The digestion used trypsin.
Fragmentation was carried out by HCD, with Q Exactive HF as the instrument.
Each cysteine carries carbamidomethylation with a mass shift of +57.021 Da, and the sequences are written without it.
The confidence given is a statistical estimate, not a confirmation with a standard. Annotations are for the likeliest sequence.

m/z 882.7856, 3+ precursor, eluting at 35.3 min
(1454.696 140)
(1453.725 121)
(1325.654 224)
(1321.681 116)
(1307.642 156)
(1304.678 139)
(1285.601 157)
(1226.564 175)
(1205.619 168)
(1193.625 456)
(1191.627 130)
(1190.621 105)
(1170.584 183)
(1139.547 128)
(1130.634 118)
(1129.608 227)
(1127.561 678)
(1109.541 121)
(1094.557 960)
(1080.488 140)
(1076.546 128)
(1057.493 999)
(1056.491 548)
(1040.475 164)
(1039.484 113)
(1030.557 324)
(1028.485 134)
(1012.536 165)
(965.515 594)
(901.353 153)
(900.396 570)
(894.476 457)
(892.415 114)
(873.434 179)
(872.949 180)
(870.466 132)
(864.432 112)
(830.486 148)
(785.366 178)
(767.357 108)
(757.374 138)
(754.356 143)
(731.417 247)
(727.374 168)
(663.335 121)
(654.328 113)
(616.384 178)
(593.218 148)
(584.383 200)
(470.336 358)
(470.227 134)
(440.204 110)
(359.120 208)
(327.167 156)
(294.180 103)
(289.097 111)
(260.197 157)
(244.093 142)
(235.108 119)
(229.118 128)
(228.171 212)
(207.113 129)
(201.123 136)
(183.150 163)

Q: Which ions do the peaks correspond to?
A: y2 = 260.197, y4 = 470.336, y5 = 584.383, y6 = 731.417, y7 = 894.476, y8 = 965.515, y9 = 1094.557, y10 = 1193.625, y11 = 1321.681, b2 = 228.171, b10 = 1012.536, b11 = 1127.561, b13 = 1325.654, b13^2 = 663.335, b14 = 1453.725, b14^2 = 727.374, y9-CH4SO = 1030.557, y9-H2O = 1076.546, b11-H2O = 1109.541, b13-H2O = 1307.642, b13-H2O^2 = 654.328, b20-NH3^2 = 1080.488, int. IS = 201.123, int. AY-CO = 207.113, int. DL = 229.118, int. AY = 235.108, int. PTQ = 327.167, int. PGISD = 470.227

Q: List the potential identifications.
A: VKPGISDLSDDPTQVEAYM(+15.99)NPLLK, 0.99

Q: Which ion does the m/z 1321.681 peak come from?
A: At m/z 1321.681: y11, corresponding to the last 11 residues (QVEAYMNPLLK), charge 1+.